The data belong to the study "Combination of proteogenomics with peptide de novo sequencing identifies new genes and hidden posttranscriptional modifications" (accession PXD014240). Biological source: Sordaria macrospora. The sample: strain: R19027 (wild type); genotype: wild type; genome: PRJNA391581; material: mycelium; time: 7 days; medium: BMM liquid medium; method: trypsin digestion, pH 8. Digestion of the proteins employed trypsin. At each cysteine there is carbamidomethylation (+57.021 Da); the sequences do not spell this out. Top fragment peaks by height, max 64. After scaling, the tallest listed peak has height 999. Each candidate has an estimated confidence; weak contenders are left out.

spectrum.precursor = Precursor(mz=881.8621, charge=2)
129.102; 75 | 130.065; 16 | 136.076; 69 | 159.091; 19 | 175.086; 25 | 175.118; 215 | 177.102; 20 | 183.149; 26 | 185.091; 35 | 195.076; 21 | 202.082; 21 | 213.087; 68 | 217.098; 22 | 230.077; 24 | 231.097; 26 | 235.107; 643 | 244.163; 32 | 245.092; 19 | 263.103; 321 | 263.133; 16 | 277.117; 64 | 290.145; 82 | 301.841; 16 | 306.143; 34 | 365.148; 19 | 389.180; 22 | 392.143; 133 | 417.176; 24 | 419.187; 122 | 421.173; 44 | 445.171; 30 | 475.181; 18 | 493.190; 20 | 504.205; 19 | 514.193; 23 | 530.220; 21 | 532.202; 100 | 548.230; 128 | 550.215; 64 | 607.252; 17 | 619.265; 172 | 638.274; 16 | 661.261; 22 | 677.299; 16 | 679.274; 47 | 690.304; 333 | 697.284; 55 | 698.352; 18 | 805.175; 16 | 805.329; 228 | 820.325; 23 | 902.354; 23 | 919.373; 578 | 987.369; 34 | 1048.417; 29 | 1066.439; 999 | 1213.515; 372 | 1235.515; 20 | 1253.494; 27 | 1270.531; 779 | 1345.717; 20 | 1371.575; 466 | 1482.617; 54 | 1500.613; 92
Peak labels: 175.12 [y1] | 290.15 [y2] | 419.19 [y3] | 548.23 [y4] | 619.27 [y5] | 690.30 [y6] | 805.33 [y7] | 919.37 [y8] | 1066.44 [y9] | 1213.52 [y10] | 607.25 [y10²⁺] | 1270.53 [y11] | 1371.58 [y12] | 1500.61 [y13] | 263.10 [b2] | 392.14 [b3] | 493.19 [b4] | 550.22 [b5] | 697.28 [b6] | 530.22 [y4-H2O] | 902.35 [y8-NH3] | 1253.49 [y11-NH3] | 1482.62 [y13-H2O] | 245.09 [b2-H2O] | 475.18 [b4-H2O] | 532.20 [b5-H2O] | 679.27 [b6-H2O] | 235.11 [a2] | 202.08 [ND-CO internal] | 213.09 [ET-H2O internal] | 230.08 [ND internal] | 231.10 [ET internal] | 277.12 [FE internal] | 306.14 [TGF internal]
Best match: DFETGFFNDAAEEDR
Confidence in the match: 0.99
Modifications: none
Calculated mass: 1761.7118 Da
Precursor mass error: -1.2 ppm
Order not shown by the fragments: D1-F2